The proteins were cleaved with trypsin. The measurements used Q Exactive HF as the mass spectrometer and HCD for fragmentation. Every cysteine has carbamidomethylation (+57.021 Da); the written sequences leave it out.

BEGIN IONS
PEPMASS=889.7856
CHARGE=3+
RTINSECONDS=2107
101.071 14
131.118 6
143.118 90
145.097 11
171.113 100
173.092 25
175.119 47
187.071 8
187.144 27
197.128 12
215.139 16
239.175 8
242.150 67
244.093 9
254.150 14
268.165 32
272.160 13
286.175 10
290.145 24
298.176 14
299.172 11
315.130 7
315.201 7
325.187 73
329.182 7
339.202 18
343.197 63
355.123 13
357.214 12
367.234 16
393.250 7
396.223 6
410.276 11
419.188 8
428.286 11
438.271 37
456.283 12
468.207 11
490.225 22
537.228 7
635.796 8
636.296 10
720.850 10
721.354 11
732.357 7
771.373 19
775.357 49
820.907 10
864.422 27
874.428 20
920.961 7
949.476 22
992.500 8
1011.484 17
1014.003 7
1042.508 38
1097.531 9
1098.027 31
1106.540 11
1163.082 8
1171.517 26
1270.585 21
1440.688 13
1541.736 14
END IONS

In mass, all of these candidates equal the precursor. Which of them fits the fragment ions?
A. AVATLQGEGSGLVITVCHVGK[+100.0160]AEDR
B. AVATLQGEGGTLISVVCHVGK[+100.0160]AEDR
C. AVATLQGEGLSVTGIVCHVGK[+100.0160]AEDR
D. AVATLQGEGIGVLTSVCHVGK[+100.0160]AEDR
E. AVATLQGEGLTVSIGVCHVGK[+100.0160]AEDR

C, i.e. AVATLQGEGLSVTGIVCHVGK[+100.0160]AEDR. Matched b and y ions stand at 20 for A, 20 for B, 26 for C, 21 for D and 23 for E.

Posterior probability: 99%
Ions assigned: 171.113 -> b2+, 143.118 -> a2+, 325.187 -> b4-H2O+, 242.150 -> b3+, 343.197 -> b4+, 775.357 -> y6+, 175.119 -> y1+, 1042.508 -> y19++, 438.271 -> b5-H2O+, 268.165 -> int. ATL-H2O, 1098.027 -> y20-NH3++, 864.422 -> y15++, 187.144 -> int. TL-CO, 1171.517 -> y9+, 173.092 -> int. AT, 290.145 -> y2+, 490.225 -> y4+, 949.476 -> y17++, 1270.585 -> y10+, 874.428 -> y7+, 771.373 -> y13++, 1011.484 -> y8+, 215.139 -> int. TL, 1541.736 -> y13+, 254.150 -> int. VAT-H2O, 101.071 -> Q immonium, 1440.688 -> y12+, 272.160 -> int. VAT, 197.128 -> int. TL-H2O, 456.283 -> b5+, 357.214 -> int. GLSV, 299.172 -> int. LQG, 721.354 -> y12++ 13C, 145.097 -> int. AT-CO, 428.286 -> a5+, 1106.540 -> y20++, 720.850 -> y12++, 286.175 -> int. ATL, 636.296 -> y10++ 13C, 820.907 -> y14++, 244.093 -> int. GEG, 1097.531 -> y20-H2O++, 187.071 -> int. GE, 1163.082 -> y21++, 419.188 -> y3+, 635.796 -> y10++, 1014.003 -> y18++, 315.130 -> int. QGE, 920.961 -> y16++, 315.201 -> a4+